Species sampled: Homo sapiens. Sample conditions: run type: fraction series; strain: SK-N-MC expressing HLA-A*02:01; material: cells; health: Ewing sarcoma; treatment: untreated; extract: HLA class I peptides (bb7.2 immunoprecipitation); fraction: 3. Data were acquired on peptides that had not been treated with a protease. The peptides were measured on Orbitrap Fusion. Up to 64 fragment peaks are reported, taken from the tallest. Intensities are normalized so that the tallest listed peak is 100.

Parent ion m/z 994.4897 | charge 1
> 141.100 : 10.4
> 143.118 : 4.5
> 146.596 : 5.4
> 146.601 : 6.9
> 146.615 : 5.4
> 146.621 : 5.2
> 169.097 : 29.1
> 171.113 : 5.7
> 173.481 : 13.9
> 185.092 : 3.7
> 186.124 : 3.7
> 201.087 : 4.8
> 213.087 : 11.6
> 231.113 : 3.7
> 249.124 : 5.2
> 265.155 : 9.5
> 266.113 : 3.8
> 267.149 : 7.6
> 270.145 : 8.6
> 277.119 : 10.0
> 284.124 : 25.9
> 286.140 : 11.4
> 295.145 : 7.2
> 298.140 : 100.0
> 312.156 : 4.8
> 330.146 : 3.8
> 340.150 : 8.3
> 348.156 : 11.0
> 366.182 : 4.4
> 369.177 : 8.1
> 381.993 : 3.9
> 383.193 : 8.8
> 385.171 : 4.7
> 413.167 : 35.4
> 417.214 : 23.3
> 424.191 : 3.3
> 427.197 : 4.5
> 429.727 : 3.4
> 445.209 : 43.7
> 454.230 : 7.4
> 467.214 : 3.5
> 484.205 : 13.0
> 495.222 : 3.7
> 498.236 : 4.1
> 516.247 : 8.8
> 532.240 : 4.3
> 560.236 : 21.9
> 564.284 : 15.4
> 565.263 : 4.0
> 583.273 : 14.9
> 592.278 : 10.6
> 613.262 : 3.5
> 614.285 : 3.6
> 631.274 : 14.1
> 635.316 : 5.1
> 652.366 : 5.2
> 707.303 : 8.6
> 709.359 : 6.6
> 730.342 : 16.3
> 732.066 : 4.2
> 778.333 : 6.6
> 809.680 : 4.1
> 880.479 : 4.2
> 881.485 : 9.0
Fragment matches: y2 +FV = 265.155 | y6 = 709.359 | b2 +AV = 171.113 | b3 +D = 286.140 | b4 +P = 383.193 | b5 +A = 454.230 | b6 +E = 583.273 | b7 +F = 730.342 | b6-18 = 565.263 | a2 = 143.118
Top candidate: AVDPAEFFV
Confidence: 0.90
Theoretical neutral mass: 993.4807 Da; Error: +1.7 ppm; Cleavages seen: 6 of 8; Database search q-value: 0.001; Protein match: Small ribosomal subunit protein mS26 (MRPS26, Q9BYN8); Position in protein: 47-55; Organism: Homo sapiens; Precursor neutral mass: 993.482 Da; Residues whose order the peaks leave open: A1-V2, F8-V9